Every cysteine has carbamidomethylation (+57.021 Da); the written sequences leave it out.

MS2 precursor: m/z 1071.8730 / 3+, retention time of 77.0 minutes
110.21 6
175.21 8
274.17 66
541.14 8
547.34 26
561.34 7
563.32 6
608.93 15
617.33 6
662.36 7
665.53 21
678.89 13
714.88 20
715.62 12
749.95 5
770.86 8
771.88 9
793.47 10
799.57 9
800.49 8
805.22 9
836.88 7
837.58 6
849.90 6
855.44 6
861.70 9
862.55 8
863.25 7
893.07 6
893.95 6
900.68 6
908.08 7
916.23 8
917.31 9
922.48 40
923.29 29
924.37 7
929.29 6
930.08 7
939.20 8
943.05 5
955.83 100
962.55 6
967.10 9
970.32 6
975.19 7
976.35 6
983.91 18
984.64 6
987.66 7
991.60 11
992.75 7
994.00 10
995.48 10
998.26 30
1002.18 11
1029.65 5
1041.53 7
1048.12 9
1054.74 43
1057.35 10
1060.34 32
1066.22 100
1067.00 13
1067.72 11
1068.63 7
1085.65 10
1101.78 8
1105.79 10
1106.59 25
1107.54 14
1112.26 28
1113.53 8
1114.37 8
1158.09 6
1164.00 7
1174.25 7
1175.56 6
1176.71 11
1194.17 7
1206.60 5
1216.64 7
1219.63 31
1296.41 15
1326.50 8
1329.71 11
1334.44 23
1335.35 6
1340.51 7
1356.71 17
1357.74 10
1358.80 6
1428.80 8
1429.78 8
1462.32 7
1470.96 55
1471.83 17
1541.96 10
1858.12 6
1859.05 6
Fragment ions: y_1 175.21, y_2 274.17, y_5 547.34, y_6 662.36, y_9 991.60, y_10 1106.59, y_11 1219.63, y_12 1356.71, y_12(2+) 678.89, y_14(2+) 793.47, y_15(2+) 836.88, y_17(2+) 943.05, y_20(2+) 1114.37, y_24(2+) 1326.50, y_26(3+) 955.83, y_27(3+) 994.00, b_5 563.32, b_9 987.66, b_11 1216.64, b_11(2+) 608.93, b_12 1329.71, b_12(2+) 665.53, b_13 1428.80, b_13(2+) 714.88, b_14 1541.96, b_14(2+) 771.88, b_17 1858.12, b_18(2+) 998.26, b_19(2+) 1054.74, b_20(2+) 1112.26, b_21(2+) 1176.71, b_24(2+) 1334.44, b_27(2+) 1470.96, prec-18(3+) 1066.22, H immonium 110.21, y_9 13C 992.75, y_10 13C 1107.54, y_12 13C 1357.74, b_13 13C 1429.78, b_17 13C 1859.05
Possible sequences:
  YAN[Deamidated]GRPVEVTQIVLSTQHLDESLDSADVR	strong, 90%
Chemical formula: C137H221N39O50; Calculated monoisotopic mass: 3212.5949 Da; Mass error: +0.7 ppm; Share of listed intensity explained: 59%; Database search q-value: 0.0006; Source protein: S-adenosylmethionine synthase (metK, A9W731); Location: 178-206; Taxon: Methylorubrum extorquens; Order not shown by the fragments: Y1-A2, G4-R5, P6-V9, T10-Q11, T16-Q17, S22-L23, S25-D27

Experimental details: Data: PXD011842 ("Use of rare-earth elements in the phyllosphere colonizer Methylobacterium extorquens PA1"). Organism(s): Methylorubrum extorquens PA1. Conditions of this sample: strain: PA1; material: bacterial cells. Cleavage enzyme: trypsin. Instrument used: Orbitrap Fusion. Fragmentation used: HCD. MS2 resolution: low (0.5 m/z tolerance).